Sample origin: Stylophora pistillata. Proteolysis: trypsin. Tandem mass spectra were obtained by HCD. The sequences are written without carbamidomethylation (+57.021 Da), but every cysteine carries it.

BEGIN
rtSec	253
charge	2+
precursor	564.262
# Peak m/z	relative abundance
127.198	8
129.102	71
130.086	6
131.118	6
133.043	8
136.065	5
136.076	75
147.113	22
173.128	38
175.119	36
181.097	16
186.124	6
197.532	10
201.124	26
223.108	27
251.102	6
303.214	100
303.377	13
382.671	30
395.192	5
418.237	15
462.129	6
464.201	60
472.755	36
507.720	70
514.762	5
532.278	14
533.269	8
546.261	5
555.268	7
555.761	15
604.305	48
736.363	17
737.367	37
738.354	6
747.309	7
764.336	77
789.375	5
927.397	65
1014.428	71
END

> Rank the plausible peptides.
  ISYCADDKR 99%

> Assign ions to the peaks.
133.04 immonium C(cam), 136.08 immonium Y, 173.13 a2, 175.12 y1, 201.12 b2, 223.11 SY-CO internal, 251.10 SY internal, 303.21 y2, 382.67 y6(2+), 418.24 y3, 462.13 CADD internal, 464.20 y7(2+), 507.72 y8(2+), 533.27 y4, 604.31 y5, 747.31 y6-NH3, 764.34 y6, 927.40 y7, 1014.43 y8

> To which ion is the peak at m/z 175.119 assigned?
Peak m/z 175.119 -> y1: the last residue (R), charge 1+.

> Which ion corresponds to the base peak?
The annotation at m/z 303.214 is y2, which stands for the last 2 residues (KR), charge 1+.

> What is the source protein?
PTB domain-containing engulfment adapter protein 1 (GULP1, A0A2B4SV25), residues 114 to 122.

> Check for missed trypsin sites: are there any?
1 in total, after K8.